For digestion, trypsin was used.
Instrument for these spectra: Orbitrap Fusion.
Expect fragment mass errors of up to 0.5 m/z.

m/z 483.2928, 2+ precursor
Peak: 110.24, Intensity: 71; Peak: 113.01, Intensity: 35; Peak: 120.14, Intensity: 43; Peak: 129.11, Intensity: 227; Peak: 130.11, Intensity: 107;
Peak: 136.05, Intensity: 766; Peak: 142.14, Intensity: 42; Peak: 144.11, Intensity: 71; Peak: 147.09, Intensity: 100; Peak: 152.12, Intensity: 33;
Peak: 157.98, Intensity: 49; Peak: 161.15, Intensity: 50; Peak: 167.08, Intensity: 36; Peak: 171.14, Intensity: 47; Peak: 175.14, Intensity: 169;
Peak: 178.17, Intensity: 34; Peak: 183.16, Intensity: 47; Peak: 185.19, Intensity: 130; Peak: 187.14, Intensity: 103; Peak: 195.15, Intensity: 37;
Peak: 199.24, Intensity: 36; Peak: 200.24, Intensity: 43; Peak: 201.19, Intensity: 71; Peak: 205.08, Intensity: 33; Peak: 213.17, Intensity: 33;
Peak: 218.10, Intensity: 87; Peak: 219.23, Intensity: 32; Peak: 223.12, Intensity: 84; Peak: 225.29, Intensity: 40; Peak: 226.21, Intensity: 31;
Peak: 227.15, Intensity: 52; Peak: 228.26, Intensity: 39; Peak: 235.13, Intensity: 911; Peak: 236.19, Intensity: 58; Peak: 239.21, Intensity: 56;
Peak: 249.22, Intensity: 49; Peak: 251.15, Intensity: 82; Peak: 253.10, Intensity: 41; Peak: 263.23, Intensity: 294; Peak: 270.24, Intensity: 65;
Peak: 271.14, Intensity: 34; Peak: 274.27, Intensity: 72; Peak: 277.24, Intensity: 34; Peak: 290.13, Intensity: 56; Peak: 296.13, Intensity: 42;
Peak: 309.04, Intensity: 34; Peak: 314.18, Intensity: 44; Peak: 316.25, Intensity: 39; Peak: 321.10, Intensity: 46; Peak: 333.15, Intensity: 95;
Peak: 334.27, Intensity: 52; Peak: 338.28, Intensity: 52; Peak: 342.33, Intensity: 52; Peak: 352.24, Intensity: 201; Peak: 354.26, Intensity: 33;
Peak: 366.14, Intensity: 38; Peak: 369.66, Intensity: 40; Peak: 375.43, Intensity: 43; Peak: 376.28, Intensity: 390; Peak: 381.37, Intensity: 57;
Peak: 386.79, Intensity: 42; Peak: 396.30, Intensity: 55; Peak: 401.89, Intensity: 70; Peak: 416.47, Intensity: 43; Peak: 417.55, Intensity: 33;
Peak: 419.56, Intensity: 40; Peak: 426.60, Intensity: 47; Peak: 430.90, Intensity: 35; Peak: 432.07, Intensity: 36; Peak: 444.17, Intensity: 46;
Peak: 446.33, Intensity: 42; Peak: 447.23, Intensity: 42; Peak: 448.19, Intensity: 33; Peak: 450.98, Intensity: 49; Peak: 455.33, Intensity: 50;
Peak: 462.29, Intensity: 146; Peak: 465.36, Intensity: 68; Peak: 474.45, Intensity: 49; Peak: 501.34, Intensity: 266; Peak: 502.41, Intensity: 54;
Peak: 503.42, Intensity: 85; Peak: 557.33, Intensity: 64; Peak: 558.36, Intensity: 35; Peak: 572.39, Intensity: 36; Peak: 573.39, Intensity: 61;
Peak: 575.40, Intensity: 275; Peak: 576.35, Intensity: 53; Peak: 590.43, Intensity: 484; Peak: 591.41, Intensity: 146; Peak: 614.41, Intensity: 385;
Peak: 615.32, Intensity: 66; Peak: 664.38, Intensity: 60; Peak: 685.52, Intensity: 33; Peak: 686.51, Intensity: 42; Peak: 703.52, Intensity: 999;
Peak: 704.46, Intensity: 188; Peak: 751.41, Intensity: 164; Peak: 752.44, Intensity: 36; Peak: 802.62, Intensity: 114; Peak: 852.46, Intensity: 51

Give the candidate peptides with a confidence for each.
YVISSLRK (confidence 99%)

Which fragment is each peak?
mz,ion
703.52,y6
235.13,a2
590.43,y5
376.28,b3
263.23,b2
129.11,y1-H2O
352.24,y6 2+
704.46,y6 isotope
591.41,y5 isotope
802.62,y7
147.09,y1
503.42,y4
573.39,y5-NH3
686.51,y6-NH3
572.39,y5-H2O
685.52,y6-H2O

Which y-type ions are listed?
y1, y4, y5, y6 and y7.